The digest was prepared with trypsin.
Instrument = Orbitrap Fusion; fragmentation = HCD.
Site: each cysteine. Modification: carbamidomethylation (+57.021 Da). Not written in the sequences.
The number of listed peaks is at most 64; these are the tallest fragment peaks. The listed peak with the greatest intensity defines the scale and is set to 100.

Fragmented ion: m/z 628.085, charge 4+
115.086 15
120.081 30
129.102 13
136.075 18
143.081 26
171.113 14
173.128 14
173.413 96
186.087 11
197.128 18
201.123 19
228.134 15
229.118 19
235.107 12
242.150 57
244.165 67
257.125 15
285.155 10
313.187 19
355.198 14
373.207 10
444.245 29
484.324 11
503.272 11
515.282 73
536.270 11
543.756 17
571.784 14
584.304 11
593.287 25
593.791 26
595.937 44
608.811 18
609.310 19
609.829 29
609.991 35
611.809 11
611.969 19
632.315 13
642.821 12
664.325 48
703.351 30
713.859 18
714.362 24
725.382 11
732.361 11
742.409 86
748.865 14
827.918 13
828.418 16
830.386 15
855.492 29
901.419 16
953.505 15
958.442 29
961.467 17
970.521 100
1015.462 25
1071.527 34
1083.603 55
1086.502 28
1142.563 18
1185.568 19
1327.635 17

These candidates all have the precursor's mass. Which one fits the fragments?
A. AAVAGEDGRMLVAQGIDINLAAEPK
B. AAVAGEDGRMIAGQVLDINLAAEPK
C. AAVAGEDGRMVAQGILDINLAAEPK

The answer is AAVAGEDGRMIAGQVLDINLAAEPK, option B. For the b and y ions, the match counts are 16 for A, 20 for B and 14 for C.

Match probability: 99%
Peaks accounted for: y2 (244.165); y3 (373.207); y4 (444.245); y5 (515.282); y7 (742.409); y8 (855.492); y9 (970.521); y10 (1083.603); b2 (143.081); b3 (242.150); b4 (313.187); b10 (958.442); b11 (1071.527); b11^2 (536.270); b12 (1142.563); b12^2 (571.784); b14 (1327.635); b14^2 (664.325); b15^2 (713.859); b17^2 (827.918); y1-18 (129.102); y3-18 (355.198); y7-17 (725.382); a2 (115.086); AV internal (171.113); GQ internal (186.087); LD-28 internal (201.123); QV internal (228.134); LD internal (229.118); AGQ internal (257.125); GQV internal (285.155); b15^2 13C (714.362); b17^2 13C (828.418)